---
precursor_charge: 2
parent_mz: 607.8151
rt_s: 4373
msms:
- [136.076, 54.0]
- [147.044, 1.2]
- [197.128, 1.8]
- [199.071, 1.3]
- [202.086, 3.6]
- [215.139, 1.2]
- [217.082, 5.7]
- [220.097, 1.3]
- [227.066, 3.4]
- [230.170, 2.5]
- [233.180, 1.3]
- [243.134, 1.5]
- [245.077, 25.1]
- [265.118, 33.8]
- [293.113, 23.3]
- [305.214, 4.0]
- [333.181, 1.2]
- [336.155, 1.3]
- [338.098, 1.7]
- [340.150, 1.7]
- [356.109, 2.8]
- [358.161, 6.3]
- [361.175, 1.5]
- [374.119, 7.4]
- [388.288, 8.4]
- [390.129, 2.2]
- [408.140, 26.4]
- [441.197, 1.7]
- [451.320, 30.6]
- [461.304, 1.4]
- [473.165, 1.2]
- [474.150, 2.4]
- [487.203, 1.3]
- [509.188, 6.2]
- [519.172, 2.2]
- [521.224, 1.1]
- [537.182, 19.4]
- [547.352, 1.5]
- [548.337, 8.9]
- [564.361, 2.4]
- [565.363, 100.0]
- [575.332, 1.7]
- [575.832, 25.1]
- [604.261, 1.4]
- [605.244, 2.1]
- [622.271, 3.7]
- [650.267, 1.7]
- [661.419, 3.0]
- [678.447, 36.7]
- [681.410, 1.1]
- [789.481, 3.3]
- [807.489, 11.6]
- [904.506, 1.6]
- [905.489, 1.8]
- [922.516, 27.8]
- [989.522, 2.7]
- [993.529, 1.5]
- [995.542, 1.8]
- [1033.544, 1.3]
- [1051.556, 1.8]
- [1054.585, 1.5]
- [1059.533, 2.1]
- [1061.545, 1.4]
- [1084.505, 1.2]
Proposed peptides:
* YEDEINK[+304.2071]: 0.99
Molecular formula: C47[13C]7H84N10[15N]2O19; Intensity explained: 85%; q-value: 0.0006; Measured neutral mass: 1213.616 Da
Peaks accounted for: y1 at 451.320 | y2 at 565.363 | y3 at 678.447 | y4 at 807.489 | y5 at 922.516 | y6 at 1051.556 | b2 at 293.113 | b3 at 408.140 | b4 at 537.182 | b5 at 650.267 | y2-H2O at 547.352 | y2-NH3 at 548.337 | y3-NH3 at 661.419 | y4-H2O at 789.481 | y5-H2O at 904.506 | y5-NH3 at 905.489 | y6-H2O at 1033.544 | b3-H2O at 390.129 | b4-H2O at 519.172 | a2 at 265.118 | a4 at 509.188 | a5 at 622.271 | internal EI-CO at 215.139 | internal ED-CO at 217.082 | internal ED-H2O at 227.066 | internal EI at 243.134 | internal ED at 245.077 | internal DEI-H2O at 340.150 | internal EDE-H2O at 356.109 | internal DEI at 358.161 | internal EDE at 374.119 | internal EDEI at 487.203 | immonium Y at 136.076 | cleaved tag at 305.214

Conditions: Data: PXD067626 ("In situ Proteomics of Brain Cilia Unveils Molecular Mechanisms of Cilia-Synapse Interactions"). The sample material stems from Mus musculus. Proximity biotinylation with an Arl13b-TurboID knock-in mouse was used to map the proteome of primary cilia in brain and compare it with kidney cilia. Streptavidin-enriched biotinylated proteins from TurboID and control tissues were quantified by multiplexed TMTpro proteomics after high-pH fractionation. The sample: extract: streptavidin-enriched biotinylated proteins; fraction: fraction 12. The peptides result from digestion with trypsin. Fragmentation mode: HCD.